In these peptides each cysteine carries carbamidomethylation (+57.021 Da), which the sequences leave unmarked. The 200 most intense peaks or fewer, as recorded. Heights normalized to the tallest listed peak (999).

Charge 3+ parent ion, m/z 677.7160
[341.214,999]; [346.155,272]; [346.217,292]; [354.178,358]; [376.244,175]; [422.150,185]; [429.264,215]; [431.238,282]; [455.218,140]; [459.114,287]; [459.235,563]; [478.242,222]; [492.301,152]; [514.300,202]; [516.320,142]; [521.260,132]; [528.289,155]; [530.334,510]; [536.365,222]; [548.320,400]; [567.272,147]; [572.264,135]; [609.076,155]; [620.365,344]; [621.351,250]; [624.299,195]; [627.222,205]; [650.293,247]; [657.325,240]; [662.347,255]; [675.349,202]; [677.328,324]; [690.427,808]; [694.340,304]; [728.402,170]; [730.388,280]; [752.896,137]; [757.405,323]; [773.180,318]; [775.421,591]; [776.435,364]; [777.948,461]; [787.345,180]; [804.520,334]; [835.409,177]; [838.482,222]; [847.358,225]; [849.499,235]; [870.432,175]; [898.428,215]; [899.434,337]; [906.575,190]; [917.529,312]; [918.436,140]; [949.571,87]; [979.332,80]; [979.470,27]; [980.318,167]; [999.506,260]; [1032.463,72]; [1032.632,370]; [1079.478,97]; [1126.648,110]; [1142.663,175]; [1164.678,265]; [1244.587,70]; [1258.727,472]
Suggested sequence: EPHLPTVPQQTIIVHPPK
ID confidence: 90%
Lower-ranked matches: -
Calculated monoisotopic mass: 2030.1313 Da; Mass error: -2.5 ppm; Matched intensity: 32%; Cleavages seen: 5 of 17; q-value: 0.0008; Protein: Leucine rich repeat containing 37 (Lrrc37, A2A9H6); Organism: Mus musculus
What each peak is: y3 341.214; y6 690.427; y9 1032.632; y14++ 777.948; b6 675.349; b9 999.506; y10-H2O 1142.663; y11-H2O++ 620.365; b3-H2O 346.155; b4-H2O 459.235; b6-H2O 657.325; b12-H2O++ 662.347; PQQ internal 354.178; VHPP internal 431.238

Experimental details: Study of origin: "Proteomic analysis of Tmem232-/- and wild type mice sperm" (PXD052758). Taxon: Mus musculus. Experimental condition: material: sperm from caudal epididymis; time: 8 weeks old; multiplexed genotypes: Tmem232 knockout and wild type. For digestion, trypsin was used. Note that the instrument was timsTOF Pro. Where isotope peaks gave a fragment's charge, it was converted to its singly charged m/z.